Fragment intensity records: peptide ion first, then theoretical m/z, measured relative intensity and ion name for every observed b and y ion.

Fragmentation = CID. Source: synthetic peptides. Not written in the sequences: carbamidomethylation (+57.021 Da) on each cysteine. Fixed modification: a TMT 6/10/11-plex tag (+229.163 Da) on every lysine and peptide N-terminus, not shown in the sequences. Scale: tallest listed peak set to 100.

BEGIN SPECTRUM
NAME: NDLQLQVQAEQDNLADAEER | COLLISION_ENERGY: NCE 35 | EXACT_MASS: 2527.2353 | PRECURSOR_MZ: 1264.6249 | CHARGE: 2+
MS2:
433.204:3% "y3",
459.240:42% "b2",
504.241:59% "y4",
572.324:19% "b3",
619.268:11% "y5",
690.305:9% "y6",
700.383:42% "b4",
803.389:8% "y7",
813.467:33% "b5",
914.937:1% "y16++",
917.432:100% "y8",
941.525:61% "b6",
1032.459:16% "y9",
1040.594:41% "b7",
1160.518:20% "y10",
1168.652:40% "b8",
1239.689:20% "b9",
1289.560:18% "y11",
1360.598:31% "y12",
1368.732:29% "b10",
1488.656:24% "y13",
1496.791:10% "b11",
1587.724:35% "y14",
1611.818:79% "b12",
1715.783:20% "y15",
1725.860:8% "b13",
1828.867:29% "y16",
1838.945:13% "b14",
1909.982:7% "b15",
1956.926:11% "y17"
END SPECTRUM

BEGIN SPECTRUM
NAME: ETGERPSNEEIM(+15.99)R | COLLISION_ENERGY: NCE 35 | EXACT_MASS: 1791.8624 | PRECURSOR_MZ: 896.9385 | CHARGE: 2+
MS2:
359.213:15% "b1",
435.238:15% "y3",
517.282:5% "b3",
564.281:20% "y4",
574.280:5% "y9++",
615.302:5% "b9++",
646.325:60% "b4",
679.823:20% "b10++",
717.836:100% "y12++",
736.365:10% "b11++",
802.426:55% "b5",
807.367:5% "y6",
809.883:30% "b12++",
991.451:30% "y8",
1100.553:10% "b8",
1147.552:20% "y9",
1229.596:55% "b9",
1358.639:55% "b10",
1471.723:5% "b11",
1618.758:15% "b12"
END SPECTRUM

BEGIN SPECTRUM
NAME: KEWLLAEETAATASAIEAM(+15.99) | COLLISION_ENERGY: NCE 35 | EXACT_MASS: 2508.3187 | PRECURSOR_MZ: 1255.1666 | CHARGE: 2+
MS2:
479.217:2% "y4",
550.254:2% "y5",
587.428:4% "b1",
637.286:2% "y6",
708.323:2% "y7",
716.471:8% "b2",
779.948:14% "b9++",
809.371:2% "y8",
815.466:23% "b10++",
850.985:37% "b11++",
880.408:4% "y9",
901.509:40% "b12++",
902.550:9% "b3",
937.027:12% "b13++",
980.543:36% "b14++",
1015.634:26% "b4",
1072.604:56% "b16++",
1128.718:29% "b5",
1137.125:100% "b17++",
1172.644:23% "b18++",
1181.535:2% "y12",
1199.755:16% "b6",
1328.798:15% "b7",
1457.840:16% "b8",
1558.888:10% "b9",
1629.925:15% "b10",
1700.962:21% "b11",
1802.010:8% "b12",
1873.047:4% "b13",
1960.079:4% "b14"
END SPECTRUM

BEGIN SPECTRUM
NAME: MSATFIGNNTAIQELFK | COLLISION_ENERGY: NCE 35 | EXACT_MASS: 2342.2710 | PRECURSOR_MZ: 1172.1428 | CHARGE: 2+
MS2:
361.211:7% "b1",
376.276:54% "y1",
448.243:18% "b2",
519.280:16% "b3",
523.344:29% "y2",
620.328:38% "b4",
636.428:29% "y3",
646.874:5% "y9++",
765.471:21% "y4",
767.396:67% "b5",
788.948:21% "y12++",
862.483:8% "y13++",
880.480:90% "b6",
893.529:31% "y5",
913.006:3% "y14++",
937.501:19% "b7",
948.525:8% "y15++",
1006.613:39% "y6",
1051.544:24% "b8",
1077.651:27% "y7",
1178.698:11% "y8",
1266.635:14% "b10",
1292.741:22% "y9",
1337.672:21% "b11",
1406.784:12% "y10",
1450.756:37% "b12",
1463.806:100% "y11",
1576.890:35% "y12",
1578.815:10% "b13",
1707.857:18% "b14",
1723.958:18% "y13",
1820.941:10% "b15",
1825.006:11% "y14",
1896.043:10% "y15",
1968.010:17% "b16",
1983.075:7% "y16"
END SPECTRUM

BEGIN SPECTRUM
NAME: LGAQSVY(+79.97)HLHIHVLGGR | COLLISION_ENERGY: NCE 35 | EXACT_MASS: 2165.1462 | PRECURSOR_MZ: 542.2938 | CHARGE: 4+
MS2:
175.119:6% "y1",
213.463:1% "y6+++",
232.140:2% "y2",
251.161:9% "y5++",
289.162:12% "y3",
296.844:2% "y8+++",
319.690:23% "y6++",
334.538:21% "y9+++",
343.254:10% "b1",
376.232:37% "y7++",
380.225:5% "y10+++",
400.276:11% "b2",
402.246:49% "y4",
444.762:20% "y8++",
461.234:28% "y11+++",
471.313:60% "b3",
472.573:15% "b10+++",
494.257:34% "y12+++",
501.314:66% "y5",
510.267:22% "b11+++",
523.268:83% "y13+++",
555.954:34% "b12+++",
565.954:4% "y14+++",
569.833:16% "y10++",
583.284:18% "b8++",
588.976:19% "b13+++",
589.633:9% "y15+++",
599.371:31% "b4",
608.640:4% "y16+++",
626.671:8% "b14+++",
638.373:20% "y6",
639.826:16% "b9++",
645.678:6% "b15+++",
664.685:6% "b16+++",
686.403:26% "b5",
691.348:100% "y11++",
708.355:22% "b10++",
740.882:14% "y12++",
751.457:10% "y7",
764.897:19% "b11++",
784.398:48% "y13++",
785.472:19% "b6",
833.427:7% "b12++",
848.428:2% "y14++",
882.961:2% "b13++",
883.946:2% "y15++",
888.516:7% "y8",
912.457:2% "y16++",
1028.502:4% "b7"
END SPECTRUM

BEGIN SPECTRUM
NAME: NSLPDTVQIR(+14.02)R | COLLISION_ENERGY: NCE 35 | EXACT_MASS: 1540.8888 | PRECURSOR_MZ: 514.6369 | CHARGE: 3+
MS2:
175.119:6% "y1",
293.693:2% "y4++",
343.227:2% "y5++",
344.213:2% "b1",
345.236:2% "y2",
393.751:100% "y6++",
431.245:7% "b2",
458.320:2% "y3",
499.791:11% "y8++",
544.329:20% "b3",
556.333:2% "y9++",
586.378:3% "y4",
684.396:22% "b10++",
685.447:5% "y5",
756.409:52% "b5",
786.494:1% "y6",
857.457:4% "b6",
956.525:2% "b7",
1084.584:1% "b8"
END SPECTRUM

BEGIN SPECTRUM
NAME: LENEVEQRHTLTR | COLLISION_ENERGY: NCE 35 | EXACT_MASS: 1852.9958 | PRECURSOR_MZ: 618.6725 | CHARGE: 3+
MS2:
175.119:1% "y1",
276.167:2% "y2",
314.182:4% "y5++",
343.254:4% "b1",
389.251:3% "y3",
392.233:2% "y6++",
456.262:100% "y7++",
472.297:14% "b2",
490.298:9% "y4",
520.783:2% "y8++",
570.318:68% "y9++",
586.340:16% "b3",
627.357:18% "y5",
634.839:2% "y10++",
682.860:10% "b9++",
691.860:21% "y11++",
715.382:39% "b4",
733.383:4% "b10++",
756.382:12% "y12++",
789.925:10% "b11++",
814.451:11% "b5",
840.449:25% "b12++",
911.517:1% "y7",
943.493:39% "b6",
1071.552:2% "b7"
END SPECTRUM

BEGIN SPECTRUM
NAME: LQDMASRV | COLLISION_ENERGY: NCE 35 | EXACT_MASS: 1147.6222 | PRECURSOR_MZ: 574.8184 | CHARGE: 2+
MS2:
343.254:8% "b1",
471.313:8% "b2",
516.279:38% "b7++",
563.297:89% "y5",
586.340:100% "b3",
678.324:5% "y6",
717.380:11% "b4",
788.417:16% "b5",
806.383:11% "y7",
875.449:5% "b6"
END SPECTRUM

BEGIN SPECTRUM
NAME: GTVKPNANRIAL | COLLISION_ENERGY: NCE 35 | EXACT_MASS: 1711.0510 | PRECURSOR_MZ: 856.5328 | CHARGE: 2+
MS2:
287.192:4% "b1",
316.223:1% "y3",
388.239:10% "b2",
472.324:4% "y4",
487.308:13% "b3",
528.334:3% "b6++",
563.853:4% "b7++",
586.367:6% "y5",
613.383:12% "y9++",
620.874:15% "b8++",
657.404:10% "y6",
662.917:9% "y10++",
698.925:66% "b9++",
713.441:15% "y11++",
755.467:46% "b10++",
771.447:4% "y7",
790.985:100% "b11++",
844.566:63% "b4",
868.500:96% "y8",
941.618:1% "b5",
1055.661:9% "b6",
1126.698:6% "b7",
1225.758:23% "y9",
1240.741:6% "b8",
1324.826:11% "y10",
1425.874:6% "y11",
1509.927:1% "b10"
END SPECTRUM

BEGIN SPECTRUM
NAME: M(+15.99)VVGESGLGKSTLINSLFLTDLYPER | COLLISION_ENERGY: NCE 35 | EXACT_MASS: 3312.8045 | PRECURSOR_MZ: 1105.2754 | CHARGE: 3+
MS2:
401.214:20% "y3",
564.278:10% "y4",
677.362:70% "y5",
810.955:20% "b12++",
867.497:20% "b13++",
893.436:10% "y7",
924.039:30% "b14++",
981.061:20% "b15++",
1006.520:20% "y8",
1024.577:10% "b16++",
1075.566:10% "b9",
1081.119:10% "b17++",
1148.641:20% "y18++",
1153.589:30% "y9",
1154.653:30% "b18++",
1211.195:30% "b19++",
1261.719:10% "b20++",
1277.210:20% "y21++",
1319.232:100% "b21++",
1353.705:20% "y11",
1370.242:20% "y23++",
1375.774:20% "b22++",
1419.776:30% "y24++",
1457.306:40% "b23++",
1467.748:40% "y12",
1469.310:30% "y25++",
1570.354:20% "b25++",
1580.832:30% "y13",
1693.916:10% "y14"
END SPECTRUM

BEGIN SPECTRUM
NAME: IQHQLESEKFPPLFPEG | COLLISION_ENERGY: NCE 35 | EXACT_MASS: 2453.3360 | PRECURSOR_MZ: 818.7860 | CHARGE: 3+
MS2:
302.135:10% "y3",
304.690:1% "b3++",
449.203:5% "y4",
489.782:2% "b6++",
659.340:2% "y6",
756.393:19% "y7",
776.448:14% "b9++",
803.422:2% "y12++",
849.983:65% "b10++",
898.509:6% "b11++",
903.461:3% "y8",
1003.577:25% "b13++",
1077.112:100% "b14++"
END SPECTRUM

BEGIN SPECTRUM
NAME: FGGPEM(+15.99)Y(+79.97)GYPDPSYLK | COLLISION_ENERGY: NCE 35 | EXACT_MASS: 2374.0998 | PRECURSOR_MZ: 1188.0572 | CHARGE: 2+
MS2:
376.276:4% "y1",
377.239:1% "b1",
434.260:1% "b2",
489.360:3% "y2",
491.282:3% "b3",
652.423:3% "y3",
717.377:5% "b5",
836.508:100% "y5",
951.535:1% "y6",
1048.588:16% "y7",
1107.442:19% "b7",
1164.463:2% "b8",
1211.651:1% "y8",
1268.672:2% "y9",
1327.527:13% "b9",
1539.606:56% "b11",
1658.737:1% "y11",
1999.839:3% "b15"
END SPECTRUM

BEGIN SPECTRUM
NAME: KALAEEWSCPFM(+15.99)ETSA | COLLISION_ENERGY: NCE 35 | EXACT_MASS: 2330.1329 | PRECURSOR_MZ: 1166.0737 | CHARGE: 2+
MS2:
554.213:6% "y5",
587.428:30% "b1",
658.465:18% "b2",
687.395:12% "b8++",
701.281:3% "y6",
767.410:24% "b9++",
771.549:30% "b3",
798.334:57% "y7",
815.937:9% "b10++",
842.586:28% "b4",
889.471:57% "b11++",
958.365:24% "y8",
962.989:37% "b12++",
971.629:55% "b5",
1027.510:67% "b13++",
1045.396:7% "y9",
1078.034:52% "b14++",
1100.672:81% "b6",
1121.550:78% "b15++",
1231.476:12% "y10",
1286.751:73% "b7",
1360.518:3% "y11",
1373.783:70% "b8",
1489.561:4% "y12",
1533.814:100% "b9",
1560.598:1% "y13",
1744.719:4% "y15",
1777.935:16% "b11",
1924.970:1% "b12"
END SPECTRUM

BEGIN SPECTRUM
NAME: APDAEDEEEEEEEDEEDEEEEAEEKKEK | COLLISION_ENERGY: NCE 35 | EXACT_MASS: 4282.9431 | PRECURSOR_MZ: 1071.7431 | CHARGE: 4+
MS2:
301.207:3% "b1",
376.276:7% "y1",
398.260:2% "b2",
407.283:6% "y4+++",
431.792:2% "y3++",
450.297:7% "y5+++",
505.318:6% "y2",
513.287:38% "b3",
516.990:12% "y7+++",
560.005:14% "y8+++",
584.324:17% "b4",
603.019:16% "y9+++",
610.421:11% "y4++",
646.033:11% "y10+++",
674.942:9% "y5++",
689.047:55% "y11+++",
713.367:45% "b5",
727.389:10% "y12+++",
739.463:10% "y6++",
770.404:13% "y13+++",
774.982:27% "y7++",
813.418:52% "y14+++",
828.394:51% "b6",
839.503:26% "y8++",
851.760:17% "y15+++",
862.576:4% "y3",
894.774:27% "y16+++",
904.024:27% "y9++",
937.789:30% "y17+++",
957.436:46% "b7",
968.546:26% "y10++",
980.803:24% "y18+++",
1023.817:34% "y19+++",
1033.067:62% "y11++",
1086.479:43% "b8",
1090.581:60% "y12++",
1109.845:2% "y21+++",
1152.859:22% "y22+++",
1155.102:55% "y13++",
1191.202:14% "y23+++",
1215.521:41% "b9",
1219.834:60% "y4",
1234.216:5% "y24+++",
1257.895:57% "y25+++",
1260.551:9% "b26+++",
1277.137:100% "y15++",
1328.588:80% "y27+++",
1341.658:66% "y16++",
1344.564:39% "b10",
1348.877:3% "y5",
1406.179:60% "y17++",
1470.700:33% "y18++",
1473.607:22% "b11",
1477.919:1% "y6",
1535.222:22% "y19++",
1548.956:3% "y7",
1599.743:10% "y20++",
1602.649:14% "b12",
1664.264:2% "y21++",
1711.694:2% "b25++",
1728.786:3% "y22++",
1731.692:6% "b13",
1786.299:1% "y23++",
1807.042:2% "y9",
1846.719:12% "b14",
1886.339:1% "y25++",
1975.761:3% "b15"
END SPECTRUM